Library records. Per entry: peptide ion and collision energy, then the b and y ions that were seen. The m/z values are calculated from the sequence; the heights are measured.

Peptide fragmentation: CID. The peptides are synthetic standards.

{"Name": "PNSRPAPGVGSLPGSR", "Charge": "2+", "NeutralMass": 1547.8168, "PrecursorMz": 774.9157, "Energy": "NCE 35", "peak_list": [[299.1350,3,"b_3"],[389.2037,1,"b_8++"],[416.2252,16,"y_4"],[438.7379,9,"b_9++"],[455.2361,22,"b_4"],[463.7563,3,"y_10++"],[529.3093,3,"y_5"],[547.8013,2,"y_12++"],[567.3067,1,"b_12++"],[616.3413,3,"y_6"],[623.3260,8,"b_6"],[625.8518,4,"y_13++"],[644.3439,1,"b_14++"],[669.3679,31,"y_14++"],[673.3628,10,"y_7"],[687.8599,3,"b_15++"],[720.3787,2,"b_7"],[726.3893,5,"y_15++"],[829.4526,3,"y_9"],[876.4686,5,"b_9"],[926.5054,30,"y_10"],[933.4901,3,"b_10"],[997.5425,5,"y_11"],[1020.5221,4,"b_11"],[1094.5953,100,"y_12"],[1133.6062,41,"b_12"],[1287.6804,2,"b_14"],[1374.7124,7,"b_15"]]}

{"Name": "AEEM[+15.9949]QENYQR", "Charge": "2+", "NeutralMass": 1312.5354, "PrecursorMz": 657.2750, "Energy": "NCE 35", "peak_list": [[201.0870,7,"b_2"],[303.1775,60,"y_2"],[330.1296,10,"b_3"],[419.1961,6,"y_6++"],[466.2408,83,"y_3"],[477.1650,30,"b_4"],[492.7138,29,"y_7++"],[557.2351,100,"y_8++"],[580.2838,99,"y_4"],[605.2236,23,"b_5"],[621.7564,27,"y_9++"],[709.3264,67,"y_5"],[734.2662,41,"b_6"],[837.3849,77,"y_6"],[848.3091,34,"b_7"],[984.4203,39,"y_7"],[1011.3724,23,"b_8"],[1113.4629,20,"y_8"],[1139.4310,21,"b_9"]]}

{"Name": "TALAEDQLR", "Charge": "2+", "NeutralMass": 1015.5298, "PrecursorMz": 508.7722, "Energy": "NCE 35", "peak_list": [[173.0921,25,"b_2"],[175.1190,5,"y_1"],[286.1761,36,"b_3"],[288.2030,7,"y_2"],[357.2133,23,"b_4"],[416.2616,8,"y_3"],[422.7298,100,"y_7++"],[458.2484,5,"y_8++"],[486.2558,14,"b_5"],[531.2885,27,"y_4"],[601.2828,5,"b_6"],[660.3311,67,"y_5"],[729.3414,5,"b_7"],[731.3682,97,"y_6"],[842.4254,9,"b_8"],[844.4523,70,"y_7"]]}

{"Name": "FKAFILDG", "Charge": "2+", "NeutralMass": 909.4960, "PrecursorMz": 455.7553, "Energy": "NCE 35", "peak_list": [[191.0663,31,"y_2"],[276.1707,18,"b_2"],[304.1503,20,"y_3"],[347.2078,7,"b_3"],[360.7258,6,"b_6++"],[382.2211,3,"y_7++"],[417.2344,18,"y_4"],[418.2393,100,"b_7++"],[494.2762,15,"b_4"],[564.3028,3,"y_5"],[607.3602,31,"b_5"],[635.3399,17,"y_6"],[720.4443,57,"b_6"],[763.4349,2,"y_7"],[835.4713,2,"b_7"]]}

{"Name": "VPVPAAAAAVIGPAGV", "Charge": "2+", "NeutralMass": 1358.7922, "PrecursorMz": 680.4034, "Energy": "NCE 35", "peak_list": [[296.1969,2,"b_3"],[343.1976,11,"y_4"],[400.2191,67,"y_5"],[464.2867,2,"b_5"],[513.3031,53,"y_6"],[535.3239,2,"b_6"],[606.3610,13,"b_7"],[612.3715,17,"y_7"],[748.4352,18,"b_9"],[754.4457,12,"y_9"],[825.4828,2,"y_10"],[847.5036,58,"b_10"],[896.5200,2,"y_11"],[960.5877,100,"b_11"],[1017.6091,22,"b_12"],[1064.6099,6,"y_13"],[1114.6619,2,"b_13"],[1185.6990,2,"b_14"],[1242.7205,1,"b_15"]]}

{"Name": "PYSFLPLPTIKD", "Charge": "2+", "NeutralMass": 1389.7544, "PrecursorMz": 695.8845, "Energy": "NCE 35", "peak_list": [[261.1234,7,"b_2"],[262.1397,9,"y_2"],[348.1554,9,"b_3"],[375.2238,3,"y_3"],[476.2715,3,"y_4"],[495.2238,11,"b_4"],[522.3104,4,"y_9++"],[565.8264,6,"y_10++"],[573.3243,34,"y_5"],[608.3079,47,"b_5"],[629.3657,17,"b_11++"],[647.3581,7,"y_11++"],[686.4083,34,"y_6"],[705.3607,3,"b_6"],[783.4611,100,"y_7"],[818.4447,24,"b_7"],[896.5452,23,"y_8"],[915.4974,1,"b_8"],[1016.5452,3,"b_9"],[1043.6135,11,"y_9"],[1129.6292,21,"b_10"],[1130.6456,49,"y_10"],[1293.7089,4,"y_11"]]}

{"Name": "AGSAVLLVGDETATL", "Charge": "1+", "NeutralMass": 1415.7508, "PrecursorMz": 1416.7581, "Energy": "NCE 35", "peak_list": [[499.2875,5,"b_6"],[612.3715,11,"b_7"],[706.3254,2,"y_7"],[711.4399,39,"b_8"],[768.4614,8,"b_9"],[805.3938,14,"y_8"],[883.4883,20,"b_10"],[918.4778,15,"y_9"],[1012.5309,39,"b_11"],[1031.5619,14,"y_10"],[1113.5786,49,"b_12"],[1130.6304,5,"y_11"],[1184.6157,84,"b_13"],[1201.6675,1,"y_12"],[1285.6635,100,"b_14"],[1288.6995,2,"y_13"]]}

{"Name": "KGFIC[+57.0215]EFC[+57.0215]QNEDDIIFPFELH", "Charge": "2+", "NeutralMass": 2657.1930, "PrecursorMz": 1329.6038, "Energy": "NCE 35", "peak_list": [[398.2034,3,"y_3"],[446.2762,3,"b_4"],[545.2719,4,"y_4"],[606.3068,10,"b_5"],[642.3246,100,"y_5"],[707.2999,2,"b_11++"],[735.3494,7,"b_6"],[789.3930,84,"y_6"],[822.3268,4,"b_13++"],[878.8689,2,"b_14++"],[882.4178,13,"b_7"],[902.4771,22,"y_7"],[935.4109,2,"b_15++"],[1008.9451,3,"b_16++"],[1015.5612,28,"y_8"],[1042.4485,9,"b_8"],[1057.4716,2,"b_17++"],[1130.5880,23,"y_9"],[1170.5071,13,"b_9"],[1195.5270,3,"b_19++"],[1245.6150,11,"y_10"],[1252.0691,5,"b_20++"],[1265.5563,2,"y_20++"],[1284.5500,13,"b_10"],[1374.6576,6,"y_11"],[1413.5925,10,"b_11"],[1488.7006,9,"y_12"],[1528.6195,28,"b_12"],[1616.7592,2,"y_13"],[1643.6465,31,"b_13"],[1756.7306,28,"b_14"],[1776.7898,9,"y_14"],[1869.8146,81,"b_15"],[1923.8582,8,"y_15"]]}

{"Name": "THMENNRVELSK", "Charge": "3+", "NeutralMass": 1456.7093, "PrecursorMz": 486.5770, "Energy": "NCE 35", "peak_list": [[234.1448,2,"y_2"],[239.1139,16,"b_2"],[347.2289,3,"y_3"],[370.1544,3,"b_3"],[442.1956,1,"b_7++"],[480.2671,10,"y_8++"],[544.7884,8,"y_9++"],[556.2511,8,"b_9++"],[575.3399,1,"y_5"],[610.3086,100,"y_10++"],[612.7932,5,"b_10++"],[613.2399,4,"b_5"],[656.3091,9,"b_11++"],[678.8381,1,"y_11++"]]}

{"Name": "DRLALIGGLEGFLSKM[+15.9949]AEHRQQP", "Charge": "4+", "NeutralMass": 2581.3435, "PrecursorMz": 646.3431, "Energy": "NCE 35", "peak_list": [[228.6319,1,"b_4++"],[272.1353,1,"b_2"],[333.1775,3,"y_5++"],[341.7159,1,"b_6++"],[370.2267,1,"b_7++"],[385.2194,6,"b_3"],[398.7374,4,"b_8++"],[447.5628,3,"y_11+++"],[455.2794,4,"b_9++"],[456.2565,6,"b_4"],[496.5856,4,"y_12+++"],[506.7351,3,"y_8++"],[515.5928,15,"y_13+++"],[519.8007,4,"b_10++"],[524.3032,3,"b_15+++"],[528.2889,5,"y_4"],[548.3115,3,"b_11++"],[558.6070,8,"y_14+++"],[569.3406,34,"b_5"],[570.7826,16,"y_9++"],[573.3151,3,"b_16+++"],[596.3017,7,"y_15+++"],[596.9941,11,"b_17+++"],[614.2986,21,"y_10++"],[615.3088,21,"y_16+++"],[621.8457,11,"b_12++"],[634.3160,18,"y_17+++"],[665.3478,9,"y_5"],[670.8406,23,"y_11++"],[672.0107,7,"y_18+++"],[678.3877,2,"b_13++"],[682.4246,31,"b_6"],[685.6946,3,"b_19+++"],[709.7054,1,"y_19+++"],[733.3844,3,"y_20+++"],[737.7283,4,"b_20+++"],[739.4461,15,"b_7"],[744.3748,21,"y_12++"],[771.0791,5,"y_21+++"],[772.8856,100,"y_13++"],[780.4145,11,"b_21+++"],[785.9512,2,"b_15++"],[794.3904,3,"y_6"],[796.4676,55,"b_8"],[823.1128,80,"y_22+++"],[837.4069,74,"y_14++"],[859.4689,2,"b_16++"],[865.4275,3,"y_7"],[893.9489,10,"y_15++"],[894.9875,11,"b_17++"],[909.5516,16,"b_9"],[922.4596,11,"y_16++"],[950.9703,45,"y_17++"],[959.5088,4,"b_18++"],[1007.5124,3,"y_18++"],[1012.4629,1,"y_8"],[1038.5942,5,"b_10"],[1095.6157,4,"b_11"],[1242.6841,2,"b_12"]]}

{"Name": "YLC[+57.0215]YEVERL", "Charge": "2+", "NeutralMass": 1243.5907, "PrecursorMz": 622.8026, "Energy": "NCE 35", "peak_list": [[258.6606,2,"y_4++"],[277.1547,30,"b_2"],[288.2030,11,"y_2"],[404.7136,1,"y_6++"],[417.2456,25,"y_3"],[437.1853,49,"b_3"],[484.7289,56,"y_7++"],[516.3140,26,"y_4"],[541.2710,9,"y_8++"],[557.2553,87,"b_8++"],[600.2487,24,"b_4"],[645.3566,31,"y_5"],[729.2913,9,"b_5"],[808.4199,68,"y_6"],[828.3597,13,"b_6"],[957.4022,8,"b_7"],[968.4506,100,"y_7"],[1081.5347,2,"y_8"],[1113.5034,2,"b_8"]]}

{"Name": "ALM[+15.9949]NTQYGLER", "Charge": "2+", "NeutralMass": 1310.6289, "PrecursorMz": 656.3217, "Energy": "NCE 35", "peak_list": [[304.1616,11,"y_2"],[332.1638,6,"b_3"],[417.2456,8,"y_3"],[446.2068,4,"b_4"],[474.2671,40,"y_4"],[490.7434,2,"y_8++"],[547.2545,24,"b_5"],[564.2611,100,"y_9++"],[620.8032,15,"y_10++"],[637.3304,57,"y_5"],[675.3130,13,"b_6"],[765.3890,28,"y_6"],[838.3763,14,"b_7"],[866.4366,15,"y_7"],[895.3978,5,"b_8"],[980.4796,36,"y_8"],[1008.4819,13,"b_9"],[1127.5150,8,"y_9"],[1137.5245,23,"b_10"]]}